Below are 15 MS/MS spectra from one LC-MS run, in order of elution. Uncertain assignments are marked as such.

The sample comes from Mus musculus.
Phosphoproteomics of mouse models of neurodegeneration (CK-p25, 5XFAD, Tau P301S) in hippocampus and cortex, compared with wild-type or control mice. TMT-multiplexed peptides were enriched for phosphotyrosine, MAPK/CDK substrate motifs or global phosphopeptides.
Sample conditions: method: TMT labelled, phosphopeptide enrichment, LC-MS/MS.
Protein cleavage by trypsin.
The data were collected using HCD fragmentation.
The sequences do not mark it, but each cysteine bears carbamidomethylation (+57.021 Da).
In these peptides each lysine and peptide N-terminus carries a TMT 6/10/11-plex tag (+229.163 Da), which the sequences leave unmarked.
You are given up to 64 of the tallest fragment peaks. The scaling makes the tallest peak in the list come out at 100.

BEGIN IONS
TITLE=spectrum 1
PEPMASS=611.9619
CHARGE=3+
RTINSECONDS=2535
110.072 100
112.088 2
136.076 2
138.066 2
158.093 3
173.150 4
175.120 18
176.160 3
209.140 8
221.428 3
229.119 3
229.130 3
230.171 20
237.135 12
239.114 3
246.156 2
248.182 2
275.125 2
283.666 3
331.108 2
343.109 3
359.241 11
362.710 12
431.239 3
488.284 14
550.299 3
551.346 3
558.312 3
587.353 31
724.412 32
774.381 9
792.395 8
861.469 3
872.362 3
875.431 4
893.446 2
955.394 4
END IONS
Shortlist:
1. S[Phospho]TSATDTHHVELAR	low, 40%
2. STS[Phospho]ATDTHHVELAR	very low, 25%
3. ST[Phospho]SATDTHHVELAR	very low, 20%
4. STSAT[Phospho]DTHHVELAR	very low, 10%
Taxon: Mus musculus
Marked peaks (best match): 110.072 [imm H], 112.088 [imm R-NH3], 158.093 [y1-NH3], 175.120 [y1], 209.140 [internal HV-CO], 229.119 [internal VE], 229.130 [y2-NH3], 230.171 [cleaved tag], 237.135 [internal HV], 239.114 [internal TH], 246.156 [y2], 275.125 [internal HH], 359.241 [y3], 362.710 [y6++], 431.239 [y7++], 488.284 [y4], 558.312 [b4-H3PO4], 587.353 [y5], 724.412 [y6], 774.381 [b6-H3PO4], 861.469 [y7], 872.362 [b6], 875.431 [b7-H3PO4], 955.394 [b7-H2O]

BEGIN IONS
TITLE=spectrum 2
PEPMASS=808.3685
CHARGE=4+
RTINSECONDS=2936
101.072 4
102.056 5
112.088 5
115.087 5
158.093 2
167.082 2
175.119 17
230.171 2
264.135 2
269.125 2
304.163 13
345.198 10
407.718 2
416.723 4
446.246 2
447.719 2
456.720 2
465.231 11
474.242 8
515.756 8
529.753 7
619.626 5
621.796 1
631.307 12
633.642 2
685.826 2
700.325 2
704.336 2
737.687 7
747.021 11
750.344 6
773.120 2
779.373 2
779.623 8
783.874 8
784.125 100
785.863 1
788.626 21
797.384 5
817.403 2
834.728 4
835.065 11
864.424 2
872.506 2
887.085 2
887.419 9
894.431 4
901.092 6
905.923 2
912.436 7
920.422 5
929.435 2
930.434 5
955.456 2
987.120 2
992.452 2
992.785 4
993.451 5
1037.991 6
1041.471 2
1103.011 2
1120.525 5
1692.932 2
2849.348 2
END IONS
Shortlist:
1. DEPSRDEPSQEAERAPSQPPS[Phospho]PTEER	very high, 98%
Elemental formula: C126[13C]4H206N38[15N]O55P
Share of listed intensity explained: 39%
Taxon: Mus musculus
Stretches of unproven order: P3-R5, P8-S9, E13-S17, P20-S21, P22-E24
Marked peaks: 101.072 [imm Q], 102.056 [imm E], 112.088 [imm R-NH3], 158.093 [y1-NH3], 175.119 [y1], 230.171 [cleaved tag], 304.163 [y2], 345.198 [b1], 407.718 [b5++], 446.246 [a2], 447.719 [y8-H3PO4++], 456.720 [b6-NH3++], 465.231 [b6++], 474.242 [b2], 529.753 [b7++], 621.796 [b9++], 631.307 [y5], 685.826 [b10++], 700.325 [y6-H3PO4], 704.336 [b17+++], 747.021 [b18+++], 750.344 [b11++], 779.373 [b19+++], 783.874 [prec-H3PO4++++], 785.863 [b12++], 817.403 [y15-H3PO4++], 894.431 [y8-H3PO4], 912.436 [b6-NH3], 1037.991 [y19-H3PO4++], 1041.471 [b7-NH3]

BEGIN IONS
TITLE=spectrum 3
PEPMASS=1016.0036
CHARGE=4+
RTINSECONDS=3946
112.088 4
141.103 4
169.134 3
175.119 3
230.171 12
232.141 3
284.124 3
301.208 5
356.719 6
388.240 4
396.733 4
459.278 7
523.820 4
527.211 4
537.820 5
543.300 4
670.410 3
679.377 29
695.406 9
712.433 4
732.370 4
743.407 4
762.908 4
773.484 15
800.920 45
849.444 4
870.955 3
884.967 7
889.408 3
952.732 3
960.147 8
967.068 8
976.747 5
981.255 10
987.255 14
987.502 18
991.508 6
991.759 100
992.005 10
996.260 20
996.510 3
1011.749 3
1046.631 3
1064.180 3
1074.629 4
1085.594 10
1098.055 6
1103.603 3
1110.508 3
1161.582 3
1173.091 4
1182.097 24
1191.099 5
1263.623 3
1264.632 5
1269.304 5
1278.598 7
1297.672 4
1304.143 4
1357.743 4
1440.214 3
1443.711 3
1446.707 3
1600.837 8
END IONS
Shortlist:
1. ASAPRPPPAPADGADPAPVEESEARPDGEGS[Phospho]PSKGR	high, 90%
Elemental formula: C163[13C]8H273N48[15N]2O62P
Share of listed intensity explained: 50%
Taxon: Mus musculus
Stretches of unproven order: P4-R5, P6-A9, P10-D12, G13-A14, P18-D27, G28-S31, P32-K34
Marked peaks: 112.088 [imm R-NH3], 175.119 [y1], 230.171 [cleaved tag], 232.141 [y2], 284.124 [internal PAD], 301.208 [b1], 356.719 [b5++], 388.240 [b2], 396.733 [b6-NH3++], 459.278 [b3], 527.211 [internal PADGAD], 537.820 [b9++], 543.300 [y9-H3PO4++], 679.377 [b12++], 695.406 [b5-NH3], 712.433 [b5], 743.407 [b14++], 762.908 [y13-H3PO4++], 773.484 [y5], 800.920 [b15++], 849.444 [b16++], 870.955 [y15-H3PO4++], 884.967 [b17++], 960.147 [b27+++], 991.508 [prec-H3PO4++++], 1011.749 [prec-NH3++++], 1046.631 [a9], 1074.629 [b9], 1085.594 [y9-H3PO4], 1098.055 [y19-H3PO4++], 1182.097 [y21-H3PO4++], 1297.672 [y11-H3PO4], 1357.743 [b12], 1600.837 [b15]

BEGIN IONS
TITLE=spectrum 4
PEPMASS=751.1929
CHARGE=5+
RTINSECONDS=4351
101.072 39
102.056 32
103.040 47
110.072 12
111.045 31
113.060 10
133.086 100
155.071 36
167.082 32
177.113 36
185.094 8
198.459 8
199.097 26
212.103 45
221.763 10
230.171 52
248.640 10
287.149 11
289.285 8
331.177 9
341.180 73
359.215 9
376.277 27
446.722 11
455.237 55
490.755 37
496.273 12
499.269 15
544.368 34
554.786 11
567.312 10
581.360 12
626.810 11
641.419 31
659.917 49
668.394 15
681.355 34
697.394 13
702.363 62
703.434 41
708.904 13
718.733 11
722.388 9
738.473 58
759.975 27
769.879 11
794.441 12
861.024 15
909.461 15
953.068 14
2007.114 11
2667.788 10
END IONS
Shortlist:
1. EHANIDAQSGSQAPNPSTTISPGKS[Phospho]PPPAK	very high, 99%
Elemental formula: C150[13C]12H263N41[15N]3O55P
Share of listed intensity explained: 63%
Taxon: Mus musculus
Stretches of unproven order: S9-G10, S11-A13, P14-S21, P22-S25, P28-A29
Marked peaks: 101.072 [imm Q], 102.056 [imm E], 110.072 [imm H], 167.082 [internal PS-H2O], 185.094 [internal PS], 212.103 [internal PN], 230.171 [cleaved tag], 248.640 [b2++], 341.180 [b4++], 359.215 [b1], 376.277 [y1], 446.722 [b6-NH3++], 455.237 [b6++], 490.755 [b7++], 496.273 [b2], 544.368 [y3], 554.786 [b8++], 567.312 [b3], 626.810 [b10++], 641.419 [y4], 659.917 [y9-H3PO4++], 681.355 [b4], 703.434 [y10-H3PO4++], 708.904 [y9++], 738.473 [y5], 759.975 [y11-H3PO4++], 769.879 [b13++], 794.441 [b5], 861.024 [y13-H3PO4++], 909.461 [b6], 953.068 [y15-H3PO4++]

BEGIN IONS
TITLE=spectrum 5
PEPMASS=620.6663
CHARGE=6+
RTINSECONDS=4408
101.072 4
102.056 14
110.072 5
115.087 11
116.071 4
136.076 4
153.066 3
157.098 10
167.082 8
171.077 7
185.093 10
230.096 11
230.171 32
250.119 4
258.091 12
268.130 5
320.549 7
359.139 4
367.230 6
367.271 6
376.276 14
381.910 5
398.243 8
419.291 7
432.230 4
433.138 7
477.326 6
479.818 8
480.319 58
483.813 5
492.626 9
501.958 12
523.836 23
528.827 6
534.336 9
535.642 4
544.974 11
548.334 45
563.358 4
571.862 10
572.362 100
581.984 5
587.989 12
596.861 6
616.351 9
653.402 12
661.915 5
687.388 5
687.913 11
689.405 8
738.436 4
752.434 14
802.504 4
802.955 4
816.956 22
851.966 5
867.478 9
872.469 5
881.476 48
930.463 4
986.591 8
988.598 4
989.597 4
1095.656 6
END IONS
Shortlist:
1. HIKEEPLS[Phospho]EEEPCTSTAVPSPEKK	very high, 99%
Elemental formula: C148[13C]16H269N34[15N]4O54PS
Share of listed intensity explained: 72%
Taxon: Mus musculus
Stretches of unproven order: S8-E11, P12-V18, P21-E22
Marked peaks: 102.056 [imm E], 110.072 [imm H], 157.098 [internal PS-CO], 167.082 [internal PS-H2O], 185.093 [internal PS], 230.096 [internal PC-CO], 230.171 [cleaved tag], 258.091 [internal PC], 320.549 [y4+++], 359.139 [internal PCT], 367.230 [b1], 367.271 [y2++], 376.276 [y1], 381.910 [y6+++], 398.243 [b6+++], 419.291 [b3++], 480.319 [b2], 483.813 [b4++], 523.836 [y5++], 548.334 [b5++], 563.358 [y6-H2O++], 572.362 [y6++], 596.861 [b6++], 616.351 [internal KEE], 653.402 [b7++], 687.913 [b8-H3PO4++], 752.434 [b9-H3PO4++], 816.956 [b10-H3PO4++], 881.476 [b11-H3PO4++], 930.463 [b11++], 1095.656 [b5]

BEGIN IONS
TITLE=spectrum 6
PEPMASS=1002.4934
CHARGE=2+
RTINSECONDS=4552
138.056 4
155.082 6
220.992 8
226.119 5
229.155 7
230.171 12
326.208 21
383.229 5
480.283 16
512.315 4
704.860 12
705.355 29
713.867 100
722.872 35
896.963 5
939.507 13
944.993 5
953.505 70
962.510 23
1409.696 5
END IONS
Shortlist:
1. RGS[Phospho]QESELRGDPGPPL	moderate, 65%
2. RGSQES[Phospho]ELRGDPGPPL	very low, 25%
Taxon: Mus musculus
Marked peaks (best match): 155.082 [internal PG], 229.155 [y2], 230.171 [cleaved tag], 326.208 [y3], 383.229 [y4], 480.283 [y5], 512.315 [b3-H3PO4], 713.867 [b11-H3PO4++], 953.505 [prec-H3PO4++]

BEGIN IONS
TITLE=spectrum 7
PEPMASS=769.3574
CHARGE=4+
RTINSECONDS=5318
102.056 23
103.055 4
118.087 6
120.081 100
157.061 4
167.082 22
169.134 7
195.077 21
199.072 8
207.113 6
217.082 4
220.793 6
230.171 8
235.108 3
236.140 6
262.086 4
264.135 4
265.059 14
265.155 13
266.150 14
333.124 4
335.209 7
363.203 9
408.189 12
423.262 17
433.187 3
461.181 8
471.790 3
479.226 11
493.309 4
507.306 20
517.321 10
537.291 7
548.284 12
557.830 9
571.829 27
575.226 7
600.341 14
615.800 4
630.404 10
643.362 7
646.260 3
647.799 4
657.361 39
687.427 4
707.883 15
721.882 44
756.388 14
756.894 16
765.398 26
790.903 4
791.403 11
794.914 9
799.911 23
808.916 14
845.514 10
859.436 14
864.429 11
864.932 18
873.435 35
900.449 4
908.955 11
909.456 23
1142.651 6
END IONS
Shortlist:
1. EKEPAEGNESSEAPS[Phospho]PVNAM[Oxidation]NSFV	high, 85%
2. EKEPAEGNESSEAPSPVNAM[Oxidation]NS[Phospho]FV	very low, 10%
Elemental formula: C121[13C]8H203N30[15N]2O50PS
Share of listed intensity explained: 70%
Taxon: Mus musculus
Stretches of unproven order: E1-E3, P14-S22
Marked peaks (best match): 102.056 [imm E], 118.087 [y1], 120.081 [imm F], 199.072 [internal ES-H2O], 207.113 [internal SF-CO], 217.082 [internal ES], 230.171 [cleaved tag], 235.108 [internal SF], 262.086 [internal M[Oxidation]N], 265.059 [internal PS[Phospho]], 265.155 [y2], 333.124 [internal NAM[Oxidation]], 423.262 [b3++], 461.181 [internal PS[Phospho]PV], 471.790 [b4++], 507.306 [b5++], 571.829 [b6++], 575.226 [internal PS[Phospho]PVN], 600.341 [b7++], 646.260 [internal PS[Phospho]PVNA], 657.361 [b8++], 721.882 [b9++], 756.388 [b10-H2O++], 756.894 [b10-H2O++ M+1], 765.398 [b10++], 799.911 [b11-H2O++], 808.916 [b11++], 845.514 [b3], 864.429 [b12-H2O++], 864.932 [b12-H2O++ M+1], 873.435 [b12++], 900.449 [b13-NH3++], 908.955 [b13++], 909.456 [b13++ M+1], 1142.651 [b6]

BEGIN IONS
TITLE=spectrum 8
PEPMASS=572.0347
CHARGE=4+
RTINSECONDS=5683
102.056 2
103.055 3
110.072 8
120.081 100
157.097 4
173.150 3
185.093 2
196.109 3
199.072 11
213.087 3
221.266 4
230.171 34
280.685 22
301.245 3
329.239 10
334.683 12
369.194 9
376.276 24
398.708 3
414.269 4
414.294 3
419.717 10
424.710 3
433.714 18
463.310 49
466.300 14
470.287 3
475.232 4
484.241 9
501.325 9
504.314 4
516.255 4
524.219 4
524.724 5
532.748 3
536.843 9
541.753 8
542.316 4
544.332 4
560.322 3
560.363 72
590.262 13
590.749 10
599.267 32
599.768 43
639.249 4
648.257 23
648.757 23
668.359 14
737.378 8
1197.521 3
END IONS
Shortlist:
1. VHSDS[Phospho]ETDDIGFIPSK	very high, 98%
Elemental formula: C91[13C]8H156N21[15N]2O36P
Share of listed intensity explained: 81%
Taxon: Mus musculus
Stretches of unproven order: S3-D4, S5-D9, I10-I13
Marked peaks: 102.056 [imm E], 110.072 [imm H], 120.081 [imm F], 157.097 [internal PS-CO], 185.093 [internal PS], 230.171 [cleaved tag], 280.685 [y3++], 301.245 [a1], 329.239 [b1], 334.683 [b4++], 369.194 [b5-H3PO4++], 376.276 [y1], 433.714 [b6-H3PO4++], 463.310 [y2], 466.300 [b2], 484.241 [b7-H3PO4++], 524.219 [b7-H2O++], 541.753 [b8-H3PO4++], 560.363 [y3], 599.267 [b9-H3PO4++], 599.768 [b9-H3PO4++ M+1], 639.249 [b9-H2O++], 648.257 [b9++], 648.757 [b9++ M+1], 668.359 [b4], 737.378 [b5-H3PO4], 1197.521 [b9-H3PO4]

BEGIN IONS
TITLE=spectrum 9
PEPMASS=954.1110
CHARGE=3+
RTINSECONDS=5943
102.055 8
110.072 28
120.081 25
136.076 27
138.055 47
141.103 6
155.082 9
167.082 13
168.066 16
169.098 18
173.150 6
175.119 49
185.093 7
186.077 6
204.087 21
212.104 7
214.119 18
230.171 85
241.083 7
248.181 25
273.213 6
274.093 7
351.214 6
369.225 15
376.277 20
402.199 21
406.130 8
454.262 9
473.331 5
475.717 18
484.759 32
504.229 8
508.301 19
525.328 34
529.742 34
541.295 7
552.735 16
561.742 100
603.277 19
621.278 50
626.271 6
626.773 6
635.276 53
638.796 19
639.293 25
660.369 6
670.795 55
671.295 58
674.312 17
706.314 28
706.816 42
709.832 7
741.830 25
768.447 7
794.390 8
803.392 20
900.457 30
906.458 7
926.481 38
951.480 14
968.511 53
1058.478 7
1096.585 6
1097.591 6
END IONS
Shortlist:
1. SHSFDM[Oxidation]GDFAAAAAAVPGGYS[Phospho]PPRR	very high, 98%
Elemental formula: C119[13C]4H184N34[15N]O40PS
Share of listed intensity explained: 63%
Taxon: Mus musculus
Stretches of unproven order: S1-H2, F4-D5, A13-S21, P22-R24
Marked peaks: 110.072 [imm H], 120.081 [imm F], 136.076 [imm Y], 155.082 [internal PG], 175.119 [y1], 212.104 [internal PGG], 214.119 [internal AAA], 230.171 [cleaved tag], 351.214 [internal PPR], 402.199 [b5++], 454.262 [b2], 475.717 [b6++], 484.759 [y9-H3PO4++], 504.229 [b7++], 508.301 [y4-NH3], 525.328 [y4], 541.295 [b3], 552.735 [b8-H2O++], 561.742 [b8++], 626.271 [b9-H2O++], 626.773 [b9-H2O++ M+1], 635.276 [b9++], 670.795 [b10++], 671.295 [b10++ M+1], 674.312 [y5-H2O], 706.314 [b11++], 706.816 [b11++ M+1], 741.830 [b12++], 803.392 [b5], 968.511 [y9-H3PO4], 1058.478 [b8-CH4SO]

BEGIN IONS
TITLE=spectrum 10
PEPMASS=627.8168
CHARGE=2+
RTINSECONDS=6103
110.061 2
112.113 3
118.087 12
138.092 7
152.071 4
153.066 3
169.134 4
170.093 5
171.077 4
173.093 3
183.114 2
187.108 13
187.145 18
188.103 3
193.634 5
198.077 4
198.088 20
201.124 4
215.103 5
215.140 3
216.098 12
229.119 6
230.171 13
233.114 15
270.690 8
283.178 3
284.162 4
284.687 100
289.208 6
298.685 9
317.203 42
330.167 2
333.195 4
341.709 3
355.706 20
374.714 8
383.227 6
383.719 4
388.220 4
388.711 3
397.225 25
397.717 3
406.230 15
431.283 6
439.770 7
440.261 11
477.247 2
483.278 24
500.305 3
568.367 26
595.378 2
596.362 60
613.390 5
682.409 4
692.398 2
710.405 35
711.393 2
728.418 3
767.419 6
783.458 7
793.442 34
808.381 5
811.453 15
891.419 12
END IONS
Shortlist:
1. SPS[Phospho]INTIDV	very high, 98%
Elemental formula: C48[13C]4H89N11[15N]O21P
Share of listed intensity explained: 34%
Taxon: Mus musculus
Stretches of unproven order: P2-N5, T6-I7
Marked peaks: 118.087 [y1], 215.103 [y2-H2O], 230.171 [cleaved tag], 233.114 [y2], 289.208 [a1], 317.203 [b1], 330.167 [internal TID], 483.278 [b3-H3PO4], 596.362 [b4-H3PO4], 710.405 [b5-H3PO4], 808.381 [b5], 811.453 [b6-H3PO4], 891.419 [b6-H2O]

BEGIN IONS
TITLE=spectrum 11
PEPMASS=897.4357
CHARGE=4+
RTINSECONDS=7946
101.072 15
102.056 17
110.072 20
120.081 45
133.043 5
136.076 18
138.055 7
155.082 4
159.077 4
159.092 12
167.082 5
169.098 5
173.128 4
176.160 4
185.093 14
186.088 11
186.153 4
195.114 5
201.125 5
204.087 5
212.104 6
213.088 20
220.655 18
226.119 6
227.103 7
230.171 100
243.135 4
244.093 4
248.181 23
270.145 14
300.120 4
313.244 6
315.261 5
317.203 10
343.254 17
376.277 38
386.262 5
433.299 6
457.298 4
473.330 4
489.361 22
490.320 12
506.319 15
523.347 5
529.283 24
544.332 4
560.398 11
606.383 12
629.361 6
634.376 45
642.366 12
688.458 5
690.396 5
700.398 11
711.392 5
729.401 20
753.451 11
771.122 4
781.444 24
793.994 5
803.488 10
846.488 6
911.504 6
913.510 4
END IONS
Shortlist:
1. IYQFPDCDS[Phospho]DEDEDFKLQDQALK	high, 90%
Elemental formula: C146[13C]12H240N32[15N]3O55PS
Share of listed intensity explained: 52%
Taxon: Mus musculus
Stretches of unproven order: P5-Q18
Marked peaks: 101.072 [imm Q], 102.056 [imm E], 120.081 [imm F], 133.043 [imm C(cam)], 136.076 [imm Y], 230.171 [cleaved tag], 315.261 [a1], 343.254 [b1], 376.277 [y1], 489.361 [y2], 506.319 [b2], 560.398 [y3], 606.383 [a3], 634.376 [b3], 688.458 [y4], 753.451 [a4], 781.444 [b4], 803.488 [y5]

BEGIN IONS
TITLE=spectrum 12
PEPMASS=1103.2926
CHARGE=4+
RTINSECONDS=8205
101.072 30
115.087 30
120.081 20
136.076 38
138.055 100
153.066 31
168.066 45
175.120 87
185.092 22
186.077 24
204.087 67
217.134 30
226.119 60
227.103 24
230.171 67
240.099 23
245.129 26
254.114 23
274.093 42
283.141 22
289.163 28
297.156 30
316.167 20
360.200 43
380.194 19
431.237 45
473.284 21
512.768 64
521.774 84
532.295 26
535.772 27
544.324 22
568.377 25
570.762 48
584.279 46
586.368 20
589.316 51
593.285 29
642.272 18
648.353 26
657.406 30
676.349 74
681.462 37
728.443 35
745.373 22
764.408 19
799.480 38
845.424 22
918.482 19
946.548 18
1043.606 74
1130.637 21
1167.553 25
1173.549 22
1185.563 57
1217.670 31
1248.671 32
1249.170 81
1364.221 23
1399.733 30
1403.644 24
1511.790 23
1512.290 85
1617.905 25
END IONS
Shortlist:
1. RLSLPNTAWGSQS[Phospho]PEVASYGGGAAVGLATEDEEQQLAANR	very low, 35%
2. RLS[Phospho]LPNTAWGSQSPEVASYGGGAAVGLATEDEEQQLAANR	very low, 10%
3. RLSLPNTAWGS[Phospho]QSPEVASYGGGAAVGLATEDEEQQLAANR	very low, 5%
Marked peaks (best match): 101.072 [imm Q], 136.076 [imm Y], 175.120 [y1], 230.171 [cleaved tag], 289.163 [y2], 360.200 [y3], 431.237 [y4], 544.324 [y5], 568.377 [b3-H2O], 681.462 [b4-H2O], 845.424 [b13-H2O++], 918.482 [b15-H3PO4++], 1173.549 [y10], 1403.644 [y12]

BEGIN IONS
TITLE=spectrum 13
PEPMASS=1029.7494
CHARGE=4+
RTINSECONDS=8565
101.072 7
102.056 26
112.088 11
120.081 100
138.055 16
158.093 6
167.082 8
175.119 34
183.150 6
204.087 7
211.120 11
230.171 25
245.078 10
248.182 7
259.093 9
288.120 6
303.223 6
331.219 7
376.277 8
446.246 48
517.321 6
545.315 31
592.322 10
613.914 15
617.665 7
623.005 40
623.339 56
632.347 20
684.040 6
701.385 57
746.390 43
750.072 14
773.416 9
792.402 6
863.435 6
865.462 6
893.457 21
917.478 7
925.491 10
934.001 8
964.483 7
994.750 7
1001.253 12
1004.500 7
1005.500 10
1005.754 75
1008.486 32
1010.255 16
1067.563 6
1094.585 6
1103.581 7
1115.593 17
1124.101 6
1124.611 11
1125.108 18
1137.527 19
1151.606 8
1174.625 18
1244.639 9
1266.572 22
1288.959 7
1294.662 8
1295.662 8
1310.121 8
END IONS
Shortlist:
1. TDVSNFDEEFTGEAPTLS[Phospho]PPRDARPLTAAEQAAFR	moderate, 75%
2. TDVSNFDEEFTGEAPT[Phospho]LSPPRDARPLTAAEQAAFR	very low, 15%
3. TDVSNFDEEFT[Phospho]GEAPTLSPPRDARPLTAAEQAAFR	very low, 5%
Taxon: Mus musculus
Marked peaks (best match): 101.072 [imm Q], 102.056 [imm E], 112.088 [imm R-NH3], 120.081 [imm F], 158.093 [y1-NH3], 175.119 [y1], 230.171 [cleaved tag], 245.078 [internal DE], 259.093 [internal EE], 288.120 [internal TGE], 303.223 [a1], 331.219 [b1], 446.246 [b2], 517.321 [a3], 545.315 [b3], 592.322 [y5], 623.005 [y17+++], 623.339 [y17+++ M+1], 632.347 [b4], 701.385 [y13++], 746.390 [b5], 792.402 [y7], 863.435 [y8], 865.462 [a6], 893.457 [b6], 925.491 [y17-NH3++], 934.001 [y17++], 964.483 [y9], 1008.486 [b7], 1124.101 [y21-H3PO4++], 1124.611 [y21-H3PO4++ M+1], 1125.108 [y21-H3PO4++ M+2], 1137.527 [b8], 1174.625 [y11], 1266.572 [b9]

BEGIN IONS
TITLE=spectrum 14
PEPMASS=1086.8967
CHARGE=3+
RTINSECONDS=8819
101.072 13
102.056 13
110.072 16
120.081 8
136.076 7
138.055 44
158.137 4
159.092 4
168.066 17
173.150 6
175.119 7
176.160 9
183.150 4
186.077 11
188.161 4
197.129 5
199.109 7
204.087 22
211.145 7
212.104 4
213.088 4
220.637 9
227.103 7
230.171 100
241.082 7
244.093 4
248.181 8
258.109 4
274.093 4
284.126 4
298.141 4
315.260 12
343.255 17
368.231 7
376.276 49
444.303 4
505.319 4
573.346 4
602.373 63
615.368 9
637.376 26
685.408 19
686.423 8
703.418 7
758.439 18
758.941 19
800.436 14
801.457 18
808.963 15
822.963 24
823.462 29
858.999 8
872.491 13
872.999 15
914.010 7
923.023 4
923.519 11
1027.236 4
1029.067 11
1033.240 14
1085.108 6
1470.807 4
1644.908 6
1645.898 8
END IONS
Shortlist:
1. ITELDKDLEEVTM[Oxidation]QLQDT[Phospho]PEK	high, 95%
Elemental formula: C129[13C]12H236N28[15N]3O51PS
Share of listed intensity explained: 59%
Taxon: Mus musculus
Stretches of unproven order: L4-D5, K6-D7, L8-E9, M13-T18
Marked peaks: 101.072 [imm Q], 102.056 [imm E], 230.171 [cleaved tag], 315.260 [a1], 343.255 [b1], 376.276 [y1], 444.303 [b2], 505.319 [y2], 573.346 [b3], 602.373 [y3], 637.376 [b7++], 685.408 [y4-H3PO4], 758.439 [b9++], 758.941 [b9++ M+1], 800.436 [y5-H3PO4], 801.457 [b5], 822.963 [b10++], 823.462 [b10++ M+1], 872.491 [b11++], 872.999 [b11++ M+1], 914.010 [b12-H2O++], 923.023 [b12++], 1644.908 [b10], 1645.898 [b10 M+1]

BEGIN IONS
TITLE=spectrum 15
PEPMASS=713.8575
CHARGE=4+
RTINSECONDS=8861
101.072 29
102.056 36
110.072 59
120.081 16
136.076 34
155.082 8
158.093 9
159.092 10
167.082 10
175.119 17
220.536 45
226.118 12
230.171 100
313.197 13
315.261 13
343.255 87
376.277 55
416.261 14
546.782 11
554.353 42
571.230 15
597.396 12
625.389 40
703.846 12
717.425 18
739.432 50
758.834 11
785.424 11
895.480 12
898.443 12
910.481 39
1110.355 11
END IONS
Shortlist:
1. IPNANVS[Phospho]GSHRGS[Phospho]VQELSTIQIR	very low, 30%
2. IPNANVS[Phospho]GS[Phospho]HRGSVQELSTIQIR	very low, 25%
3. IPNANVSGS[Phospho]HRGS[Phospho]VQELSTIQIR	very low, 20%
Marked peaks (best match): 101.072 [imm Q], 102.056 [imm E], 110.072 [imm H], 158.093 [y1-NH3], 175.119 [y1], 230.171 [cleaved tag], 315.261 [a1], 343.255 [b1], 416.261 [y3], 554.353 [b3], 597.396 [a4], 625.389 [b4], 717.425 [y6], 739.432 [b5], 898.443 [b15-H3PO4++]